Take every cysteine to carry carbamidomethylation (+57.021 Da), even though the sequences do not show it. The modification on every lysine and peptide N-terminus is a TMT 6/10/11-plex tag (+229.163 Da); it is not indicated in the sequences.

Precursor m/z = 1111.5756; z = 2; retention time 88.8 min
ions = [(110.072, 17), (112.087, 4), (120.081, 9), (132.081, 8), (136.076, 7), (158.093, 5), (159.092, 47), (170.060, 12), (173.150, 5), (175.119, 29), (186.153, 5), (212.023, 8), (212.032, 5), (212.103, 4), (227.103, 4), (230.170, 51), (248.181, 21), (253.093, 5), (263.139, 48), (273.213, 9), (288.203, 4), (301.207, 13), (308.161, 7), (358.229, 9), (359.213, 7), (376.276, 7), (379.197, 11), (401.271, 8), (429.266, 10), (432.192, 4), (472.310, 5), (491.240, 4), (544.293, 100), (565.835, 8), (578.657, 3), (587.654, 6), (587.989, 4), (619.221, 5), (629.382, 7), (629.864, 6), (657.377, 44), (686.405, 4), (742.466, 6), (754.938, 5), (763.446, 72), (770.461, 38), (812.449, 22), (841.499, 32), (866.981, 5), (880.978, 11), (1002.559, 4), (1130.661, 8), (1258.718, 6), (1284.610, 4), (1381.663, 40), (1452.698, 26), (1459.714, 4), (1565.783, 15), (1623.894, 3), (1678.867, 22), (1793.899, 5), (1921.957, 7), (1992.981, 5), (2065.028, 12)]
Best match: AGADIIAPSGMMDGFVATIR
Reliability: near certain
Modified residues: only the fixed ones | Molecular formula: C94[13C]4H161N24[15N]O29S2 | Calculated monoisotopic mass: 2221.1438 Da | Cleavages seen: 11 of 19 | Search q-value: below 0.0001 | Source protein: Delta-aminolevulinic acid dehydratase (hemB, P43087) | Species: Synechococcus elongatus | Precursor neutral mass: 2221.137 Da | Order not fixed by the main ion series: S9-D13, G14-T18
Peak identities: R-NH3 immonium at 112.087 | F immonium at 120.081 | y(1)-NH3+ at 158.093 | y(1)+ at 175.119 | whole tag at 230.170 | a(1)+ at 273.213 | y(2)+ at 288.203 | b(1)+ at 301.207 | b(2)+ at 358.229 | a(3)+ at 401.271 | b(3)+ at 429.266 | b(4)+ at 544.293 | PSGMMD internal at 619.221 | a(5)+ at 629.382 | b(5)+ at 657.377 | a(6)+ at 742.466 | y(7)+ at 763.446 | b(6)+ at 770.461 | b(7)+ at 841.499 | y(12)+ at 1284.610 | y(13)+ at 1381.663 | y(14)+ at 1452.698 | b(13)+ at 1459.714 | y(15)+ at 1565.783 | y(16)+ at 1678.867 | y(17)+ at 1793.899 | y(19)+ at 1921.957

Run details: Species sampled: Synechococcus elongatus PCC 7942 = FACHB-805. Conditions of this sample: strain: PCC 7942; method: TMT labelling, nanoLC-MS/MS Q Exactive HF-X, HCD DDA; mixed conditions: uninduced, 2 h induced, 4 h induced degron system (3 replicates each). Enzyme used for proteolysis: trypsin.